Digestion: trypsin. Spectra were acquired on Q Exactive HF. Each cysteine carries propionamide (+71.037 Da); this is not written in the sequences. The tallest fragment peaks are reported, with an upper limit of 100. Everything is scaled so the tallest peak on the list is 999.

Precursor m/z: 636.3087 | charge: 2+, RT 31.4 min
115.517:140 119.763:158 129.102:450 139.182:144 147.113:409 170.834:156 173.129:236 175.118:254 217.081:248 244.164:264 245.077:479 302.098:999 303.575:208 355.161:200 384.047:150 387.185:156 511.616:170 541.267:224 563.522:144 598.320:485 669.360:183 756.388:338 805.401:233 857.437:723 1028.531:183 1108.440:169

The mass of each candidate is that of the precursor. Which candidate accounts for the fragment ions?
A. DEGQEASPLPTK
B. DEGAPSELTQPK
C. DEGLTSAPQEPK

C, peptide DEGLTSAPQEPK.

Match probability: 0.99
Interpreted peaks:
y1-H2O	129.102
y1	147.113
a2	217.081
y2	244.164
b2	245.077
b3	302.098
internal-PQE	355.161
y5	598.320
y6	669.360
y7	756.388
y8	857.437